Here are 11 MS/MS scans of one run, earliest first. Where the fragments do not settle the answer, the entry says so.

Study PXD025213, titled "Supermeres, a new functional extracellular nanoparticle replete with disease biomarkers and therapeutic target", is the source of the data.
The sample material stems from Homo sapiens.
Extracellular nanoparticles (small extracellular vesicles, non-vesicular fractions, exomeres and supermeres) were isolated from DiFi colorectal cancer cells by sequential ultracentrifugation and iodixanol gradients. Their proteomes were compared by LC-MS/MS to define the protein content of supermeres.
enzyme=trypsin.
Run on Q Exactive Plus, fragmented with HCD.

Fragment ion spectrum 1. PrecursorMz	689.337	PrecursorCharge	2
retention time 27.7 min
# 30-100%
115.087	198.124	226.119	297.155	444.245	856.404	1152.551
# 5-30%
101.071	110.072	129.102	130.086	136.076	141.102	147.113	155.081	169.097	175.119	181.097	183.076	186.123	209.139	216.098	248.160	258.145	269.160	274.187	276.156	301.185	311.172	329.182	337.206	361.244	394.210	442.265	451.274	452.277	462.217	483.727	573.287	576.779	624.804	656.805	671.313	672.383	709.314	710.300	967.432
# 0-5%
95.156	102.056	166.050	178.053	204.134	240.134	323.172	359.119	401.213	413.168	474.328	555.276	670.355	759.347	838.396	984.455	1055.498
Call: [+26.0157]-AQPAQPADEPAEK
Probability: 85%
Fragment matches: 101.071: imm. Q; 102.056: imm. E; 129.102: y1-H2O; 130.086: y1-NH3; 141.102: PA-CO internal; 147.113: y1; 169.097: PA internal; 198.124: a2; 226.119: b2; 258.145: y2-H2O; 276.156: y2; 297.155: QPA internal; 323.172: b3; 329.182: y3-H2O; 394.210: b4; 413.168: PADE internal; 444.245: y4; 483.727: y9-H2O++; 555.276: y5-H2O; 573.287: y5; 576.779: y11++; 759.347: y7; 838.396: y8-H2O; 856.404: y8; 967.432: y9-NH3; 984.455: y9; 1055.498: y10; 1152.551: y11

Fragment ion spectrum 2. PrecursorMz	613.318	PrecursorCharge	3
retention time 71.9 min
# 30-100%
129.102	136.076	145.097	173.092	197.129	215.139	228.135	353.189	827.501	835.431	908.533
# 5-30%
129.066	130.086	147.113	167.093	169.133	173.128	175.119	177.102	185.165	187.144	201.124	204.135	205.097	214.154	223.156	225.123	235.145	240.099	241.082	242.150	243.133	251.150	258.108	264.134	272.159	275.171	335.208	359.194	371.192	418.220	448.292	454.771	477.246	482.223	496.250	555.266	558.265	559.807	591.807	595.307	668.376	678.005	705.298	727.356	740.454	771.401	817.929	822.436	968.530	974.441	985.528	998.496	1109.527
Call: ELQELVQYPVE[+14.0157]HPDK
Probability: 85%
Fragment matches: 129.102: y1-H2O; 130.086: y1-NH3; 136.076: imm. Y; 147.113: y1; 215.139: a2; 225.123: b2-H2O; 243.133: b2; 359.194: y3; 371.192: b3; 418.220: y7++; 477.246: PVE[+14.0157]H internal; 482.223: b4-H2O; 496.250: y4; 555.266: y9-NH3++; 595.307: b5-H2O; 822.436: b7-H2O; 835.431: y7; 998.496: y8; 1109.527: y9-NH3

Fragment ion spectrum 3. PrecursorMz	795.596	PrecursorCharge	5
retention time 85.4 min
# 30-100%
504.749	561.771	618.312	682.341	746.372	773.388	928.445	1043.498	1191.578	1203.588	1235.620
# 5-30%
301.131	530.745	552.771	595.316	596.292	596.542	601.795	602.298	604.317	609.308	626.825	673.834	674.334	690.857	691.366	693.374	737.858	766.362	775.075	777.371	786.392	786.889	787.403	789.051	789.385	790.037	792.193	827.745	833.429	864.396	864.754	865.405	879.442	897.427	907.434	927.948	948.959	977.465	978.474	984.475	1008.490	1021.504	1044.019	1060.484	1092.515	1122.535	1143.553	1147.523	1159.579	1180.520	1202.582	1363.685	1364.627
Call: SGLFHSHLENLQQVPTSELHEQVTLSYGM[+15.9949]FENKR selected as M+2
Probability: 90%
Fragment matches: 504.749: b9++; 530.745: y8++; 552.771: b10-H2O++; 561.771: b10++; 609.308: b11-H2O++; 618.312: b11++; 673.834: b12-NH3++; 674.334: b12-NH3++ isotope; 682.341: b12++; 693.374: y5; 737.858: b13-NH3++; 746.372: b13++; 766.362: b7; 786.392: y13-NH3++; 786.889: y13-NH3++ isotope; 787.403: b14-NH3++; 827.745: y21+++; 833.429: y7-CH4SO; 879.442: b8; 897.427: y7; 927.948: y15++; 928.445: y15++ isotope; 984.475: y16++; 1008.490: b9; 1060.484: y8; 1092.515: y18++; 1122.535: b10; 1147.523: y9; 1159.579: y20-CH4SO++; 1191.578: y20++; 1235.620: b11; 1363.685: b12

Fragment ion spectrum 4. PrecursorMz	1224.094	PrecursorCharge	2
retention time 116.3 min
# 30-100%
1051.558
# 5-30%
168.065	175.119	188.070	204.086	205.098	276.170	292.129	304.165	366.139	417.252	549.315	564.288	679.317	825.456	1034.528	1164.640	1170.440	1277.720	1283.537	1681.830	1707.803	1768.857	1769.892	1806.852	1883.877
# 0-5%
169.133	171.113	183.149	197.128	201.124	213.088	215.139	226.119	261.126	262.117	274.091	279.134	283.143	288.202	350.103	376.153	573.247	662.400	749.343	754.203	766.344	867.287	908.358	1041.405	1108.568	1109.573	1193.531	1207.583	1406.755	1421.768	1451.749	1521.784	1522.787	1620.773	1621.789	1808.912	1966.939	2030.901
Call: [+57.0215]-VFIM[+15.9949]DSC[+57.0215]DELIPEYLNFIR
Probability: 70%
Fragment matches: 175.119: y1; 261.126: IM[+15.9949] internal; 262.117: NF internal; 276.170: a2; 288.202: y2; 304.165: b2; 350.103: M[+15.9949]DS internal; 376.153: IM[+15.9949]D internal; 417.252: b3; 549.315: y4; 564.288: b4; 662.400: y5; 679.317: b5; 766.344: b6; 825.456: y6; 908.358: b7-H2O; 1034.528: y8-NH3; 1041.405: b8; 1051.558: y8; 1164.640: y9; 1170.440: b9; 1277.720: y10; 1283.537: b10; 1406.755: y11; 1521.784: y12; 1681.830: y13; 1768.857: y14; 1883.877: y15; 2030.901: y16

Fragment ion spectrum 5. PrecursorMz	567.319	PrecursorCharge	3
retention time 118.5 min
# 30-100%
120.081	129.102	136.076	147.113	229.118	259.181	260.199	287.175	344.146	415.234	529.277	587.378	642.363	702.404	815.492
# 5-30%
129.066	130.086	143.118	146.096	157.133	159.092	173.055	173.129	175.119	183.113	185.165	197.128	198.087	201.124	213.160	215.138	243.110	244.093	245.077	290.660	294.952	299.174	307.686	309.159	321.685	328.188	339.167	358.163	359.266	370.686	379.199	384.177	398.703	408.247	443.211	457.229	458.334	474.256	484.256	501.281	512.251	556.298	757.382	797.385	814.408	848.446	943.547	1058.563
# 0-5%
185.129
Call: [+26.0157]-IFQNLDGALDEVVLK
Probability: 80%
Fragment matches: 120.081: imm. F; 129.066: GA internal; 129.102: y1-H2O; 130.086: y1-NH3; 147.113: y1; 157.133: AL-CO internal; 173.055: DG internal; 185.129: AL internal; 185.165: VL-CO internal; 201.124: LD-CO internal; 213.160: VL internal; 229.118: LD internal; 243.110: QN internal; 244.093: DGA internal; 245.077: DE internal; 259.181: a2; 260.199: y2; 287.175: b2; 328.188: EVV internal; 344.146: DEV internal; 358.163: LDE internal; 359.266: y3; 408.247: y7++; 415.234: b3; 443.211: DEVV internal; 457.229: LDEV internal; 458.334: y4; 501.281: a4; 512.251: b4-NH3; 529.277: b4; 587.378: y5; 642.363: b5; 702.404: y6; 757.382: b6; 797.385: b7-NH3; 814.408: b7; 815.492: y7; 943.547: y9

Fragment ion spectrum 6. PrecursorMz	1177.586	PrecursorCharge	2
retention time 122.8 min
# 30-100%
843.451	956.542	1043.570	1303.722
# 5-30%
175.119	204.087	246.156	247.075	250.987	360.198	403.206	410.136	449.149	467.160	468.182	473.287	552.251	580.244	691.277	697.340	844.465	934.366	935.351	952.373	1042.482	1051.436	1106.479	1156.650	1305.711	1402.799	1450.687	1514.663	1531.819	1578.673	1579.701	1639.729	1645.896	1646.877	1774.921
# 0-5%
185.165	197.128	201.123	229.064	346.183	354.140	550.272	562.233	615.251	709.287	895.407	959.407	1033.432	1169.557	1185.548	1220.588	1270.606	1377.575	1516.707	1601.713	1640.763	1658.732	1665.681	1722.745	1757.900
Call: [+42.0106]-GM[+15.9949]YGIENEVFLSLPC[+57.0215]ILNAR
Probability: 45%
Fragment matches: 175.119: y1; 201.123: LS internal; 229.064: b2-H2O; 246.156: y2; 247.075: b2; 360.198: y3; 410.136: b3; 449.149: b4-H2O; 467.160: b4; 473.287: y4; 552.251: a5; 562.233: b5-H2O; 580.244: b5; 691.277: b6-H2O; 709.287: b6; 843.451: y7; 934.366: b8-H2O; 935.351: b8-NH3; 952.373: b8; 956.542: y8; 1033.432: b9-H2O; 1043.570: y9; 1051.436: b9; 1156.650: y10; 1303.722: y11; 1402.799: y12; 1531.819: y13; 1757.900: y15-NH3; 1774.921: y15

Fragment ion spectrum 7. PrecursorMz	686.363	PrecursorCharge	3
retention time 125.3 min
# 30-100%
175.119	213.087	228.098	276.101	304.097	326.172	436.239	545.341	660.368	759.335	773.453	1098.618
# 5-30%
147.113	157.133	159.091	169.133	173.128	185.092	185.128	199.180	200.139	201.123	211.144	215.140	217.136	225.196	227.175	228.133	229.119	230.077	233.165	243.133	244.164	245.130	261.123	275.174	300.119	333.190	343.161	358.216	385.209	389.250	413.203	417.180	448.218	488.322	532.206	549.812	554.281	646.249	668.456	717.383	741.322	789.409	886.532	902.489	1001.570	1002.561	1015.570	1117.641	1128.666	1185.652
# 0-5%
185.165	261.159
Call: [+57.0215]-DMIDNLLSPDLIDGVLTR
Probability: 70%
Fragment matches: 173.128: LS-CO internal; 175.119: y1; 185.092: SP internal; 199.180: LL-CO internal; 200.139: NL-CO internal; 201.123: LS internal; 213.087: PD internal; 215.140: LT internal; 217.136: MI-CO internal; 227.175: LL internal; 228.133: NL internal; 229.119: ID internal; 230.077: DN internal; 245.130: MI internal; 276.101: a2; 300.119: SPD internal; 304.097: b2; 326.172: PDL internal; 343.161: IDN internal; 385.209: IDGV internal; 389.250: y3; 413.203: LSPD internal; 417.180: b3; 488.322: y4; 532.206: b4; 545.341: y5; 549.812: y10++; 554.281: PDLID internal; 646.249: b5; 660.368: y6; 741.322: b6-H2O; 759.335: b6; 773.453: y7; 886.532: y8; 1001.570: y9; 1098.618: y10; 1185.652: y11

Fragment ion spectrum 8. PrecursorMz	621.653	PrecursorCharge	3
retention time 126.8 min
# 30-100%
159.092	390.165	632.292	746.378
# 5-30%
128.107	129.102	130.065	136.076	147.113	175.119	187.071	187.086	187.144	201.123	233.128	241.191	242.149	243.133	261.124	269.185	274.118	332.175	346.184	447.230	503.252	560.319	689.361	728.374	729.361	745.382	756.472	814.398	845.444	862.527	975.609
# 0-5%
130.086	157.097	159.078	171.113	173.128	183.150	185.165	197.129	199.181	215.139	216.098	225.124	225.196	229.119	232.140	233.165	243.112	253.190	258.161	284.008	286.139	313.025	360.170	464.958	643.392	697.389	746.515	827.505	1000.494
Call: [+42.0106]-AFELELSWVGELTNGR
Probability: 90%
Fragment matches: 129.102: VG-CO internal; 157.097: VG internal; 159.078: GE-CO internal; 159.092: imm. W; 173.128: LS-CO internal; 175.119: y1; 187.071: GE internal; 187.144: LT-CO internal; 197.129: LT-H2O internal; 201.123: LS internal; 215.139: LT internal; 216.098: TN internal; 225.124: EL-H2O internal; 232.140: y2; 233.128: a2; 243.112: b2-H2O; 243.133: EL internal; 261.124: b2; 274.118: SW internal; 286.139: VGE internal; 346.184: y3; 390.165: b3; 447.230: y4; 503.252: b4; 560.319: y5; 632.292: b5; 689.361: y6; 728.374: y7-H2O; 729.361: y7-NH3; 745.382: b6; 746.378: y7; 814.398: b7-H2O; 845.444: y8

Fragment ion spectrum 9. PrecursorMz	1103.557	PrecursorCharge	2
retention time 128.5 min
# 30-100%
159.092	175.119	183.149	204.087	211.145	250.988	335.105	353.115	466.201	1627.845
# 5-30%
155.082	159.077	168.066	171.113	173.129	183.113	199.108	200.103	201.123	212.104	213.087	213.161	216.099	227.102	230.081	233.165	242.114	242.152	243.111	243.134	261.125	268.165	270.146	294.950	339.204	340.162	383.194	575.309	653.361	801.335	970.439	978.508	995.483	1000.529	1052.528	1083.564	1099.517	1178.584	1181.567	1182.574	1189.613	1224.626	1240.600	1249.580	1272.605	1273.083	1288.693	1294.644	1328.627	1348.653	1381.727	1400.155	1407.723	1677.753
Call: [+42.0106]-YM[+15.9949]LLPNQVWDSIIQQATK
Probability: 40%
Fragment matches: 159.092: imm. W; 335.105: b2-H2O; 340.162: PNQ internal; 353.115: b2; 466.201: b3; 575.309: y5; 1189.613: y10; 1288.693: y11; 1627.845: y14

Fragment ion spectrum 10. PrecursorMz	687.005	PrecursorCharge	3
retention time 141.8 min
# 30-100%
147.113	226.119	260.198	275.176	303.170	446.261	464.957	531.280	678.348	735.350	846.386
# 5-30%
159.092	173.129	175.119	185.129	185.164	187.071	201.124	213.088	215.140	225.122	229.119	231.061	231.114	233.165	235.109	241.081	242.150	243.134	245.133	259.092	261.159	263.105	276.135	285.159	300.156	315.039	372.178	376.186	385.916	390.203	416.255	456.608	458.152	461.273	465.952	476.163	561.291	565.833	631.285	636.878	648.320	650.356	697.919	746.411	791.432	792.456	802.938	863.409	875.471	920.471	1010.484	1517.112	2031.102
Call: [+42.0106]-LFLDFLEEFQSSDGEIK
Probability: 90%
Fragment matches: 147.113: y1; 187.071: GE internal; 201.124: LD-CO internal; 215.140: LE-CO internal; 225.122: LE-H2O internal; 229.119: LD internal; 233.165: FL-CO internal; 235.109: DF-CO internal; 241.081: EE-H2O internal; 243.134: LE internal; 259.092: EE internal; 260.198: y2; 261.159: FL internal; 263.105: DF internal; 275.176: a2; 276.135: FQ internal; 285.159: b2-H2O; 300.156: GEI internal; 303.170: b2; 372.178: LEE internal; 376.186: FLD internal; 390.203: FLE internal; 416.255: b3; 446.261: y4; 531.280: b4; 561.291: y5; 631.285: y6-NH3; 648.320: y6; 650.356: a5; 678.348: b5; 735.350: y7; 791.432: b6; 846.386: y8-NH3; 863.409: y8; 920.471: b7; 1010.484: y9

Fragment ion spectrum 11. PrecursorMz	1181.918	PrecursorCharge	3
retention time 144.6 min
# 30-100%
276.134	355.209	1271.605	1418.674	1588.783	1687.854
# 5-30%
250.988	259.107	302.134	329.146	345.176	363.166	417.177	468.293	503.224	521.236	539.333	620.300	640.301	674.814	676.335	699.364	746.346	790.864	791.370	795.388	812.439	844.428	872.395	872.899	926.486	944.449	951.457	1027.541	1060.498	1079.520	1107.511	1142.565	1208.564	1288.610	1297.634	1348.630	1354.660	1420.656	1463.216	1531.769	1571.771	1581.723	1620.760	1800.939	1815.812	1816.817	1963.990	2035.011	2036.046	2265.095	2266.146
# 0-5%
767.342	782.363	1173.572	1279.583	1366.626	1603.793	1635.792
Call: FQSSAVM[+15.9949]ALQEASE[+14.0157]AYLVGLFEDTNLC[+57.0215]AIHAK
Probability: 85%
Fragment matches: 259.107: b2-NH3; 276.134: b2; 302.134: ASE[+14.0157] internal; 329.146: QEA internal; 345.176: SSAV internal; 355.209: y3; 363.166: b3; 468.293: y4; 503.224: b5-H2O; 521.236: b5; 539.333: y5; 620.300: b6; 699.364: y6; 767.342: b7; 812.439: y7; 844.428: y15++; 926.486: y8; 951.457: b9; 1027.541: y9; 1079.520: b10; 1142.565: y10; 1208.564: b11; 1271.605: y11; 1279.583: b12; 1288.610: y23-NH3++; 1348.630: b13-H2O; 1366.626: b13; 1418.674: y12; 1531.769: y13; 1571.771: y14-NH3; 1588.783: y14; 1687.854: y15; 1800.939: y16; 1963.990: y17; 2035.011: y18; 2265.095: y20